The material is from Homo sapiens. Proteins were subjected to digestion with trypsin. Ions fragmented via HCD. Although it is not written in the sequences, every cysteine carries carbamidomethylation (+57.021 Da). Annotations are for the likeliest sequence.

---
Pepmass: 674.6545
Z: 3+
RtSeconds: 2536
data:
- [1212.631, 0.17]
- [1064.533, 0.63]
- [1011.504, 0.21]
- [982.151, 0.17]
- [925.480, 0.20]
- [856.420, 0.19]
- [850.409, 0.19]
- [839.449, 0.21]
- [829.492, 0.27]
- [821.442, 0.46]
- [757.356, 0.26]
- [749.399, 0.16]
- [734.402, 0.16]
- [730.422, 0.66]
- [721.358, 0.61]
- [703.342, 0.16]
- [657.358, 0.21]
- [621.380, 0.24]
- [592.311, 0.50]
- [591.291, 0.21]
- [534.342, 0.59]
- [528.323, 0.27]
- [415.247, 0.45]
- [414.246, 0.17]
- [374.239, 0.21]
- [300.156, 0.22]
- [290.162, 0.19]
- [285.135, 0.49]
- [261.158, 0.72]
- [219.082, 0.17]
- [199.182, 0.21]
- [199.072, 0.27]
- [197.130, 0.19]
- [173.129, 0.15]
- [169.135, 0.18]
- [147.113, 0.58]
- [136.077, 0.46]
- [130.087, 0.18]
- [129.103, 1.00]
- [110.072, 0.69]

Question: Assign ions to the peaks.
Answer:
147.113  y(1)
261.158  y(2)
374.239  y(3)
592.311  y(5)
721.358  y(6)
850.409  y(7)
534.342  b(5)
621.380  b(6)
839.449  b(8)
129.103  y(1)-H2O
130.087  y(1)-NH3
657.358  y(6)-CH4SO
703.342  y(6)-H2O
734.402  b(7)-H2O
821.442  b(8)-H2O
199.182  a(2)
219.082  internal-SM
110.072  immonium H

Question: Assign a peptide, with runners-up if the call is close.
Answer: LIHGLSMSMDSEEAM[+15.9949]INK
Probability: 99%